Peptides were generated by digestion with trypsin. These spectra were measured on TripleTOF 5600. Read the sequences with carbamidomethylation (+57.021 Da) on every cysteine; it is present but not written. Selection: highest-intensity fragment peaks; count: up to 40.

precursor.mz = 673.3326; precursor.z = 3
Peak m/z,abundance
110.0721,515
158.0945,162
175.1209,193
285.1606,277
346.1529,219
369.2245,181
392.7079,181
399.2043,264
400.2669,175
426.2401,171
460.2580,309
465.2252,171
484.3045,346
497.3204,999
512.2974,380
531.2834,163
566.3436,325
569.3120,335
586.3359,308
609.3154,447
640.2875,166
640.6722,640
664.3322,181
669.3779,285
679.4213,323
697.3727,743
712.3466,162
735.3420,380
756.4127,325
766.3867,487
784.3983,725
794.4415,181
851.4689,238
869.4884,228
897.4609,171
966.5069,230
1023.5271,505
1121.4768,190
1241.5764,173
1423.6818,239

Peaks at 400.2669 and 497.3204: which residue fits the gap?
The difference is 97.0535, which corresponds to proline (P), residue mass 97.0528.

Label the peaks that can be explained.
285.16 [b5 2+], 392.71 [b7 2+], 399.20 [b3], 400.27 [y3], 426.24 [y8-H3PO4 2+], 497.32 [y4], 512.30 [b4], 566.34 [y5-H3PO4], 569.31 [b5], 640.67 [precursor-H3PO4 3+], 669.38 [a6], 679.42 [y6-H3PO4], 697.37 [b6], 712.35 [b14-H3PO4 2+], 756.41 [a7], 766.39 [b7-H2O], 784.40 [b7], 794.44 [y7-H3PO4], 851.47 [y8-H3PO4], 966.51 [y9-H3PO4], 1023.53 [y10-H3PO4], 1121.48 [y10], 1241.58 [b12], 1423.68 [b14-H3PO4]

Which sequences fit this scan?
RQNLGQSLGDGDIS(+79.97)PPRK
Posterior probability: 99%
Other contenders: -

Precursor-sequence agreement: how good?
The calculated m/z equals 673.3320; accordingly, the error equals +0.9 ppm.

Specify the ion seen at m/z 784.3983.
You are looking at b7 at m/z 784.3983, which corresponds to the first 7 residues (RQNLGQS), charge 1+.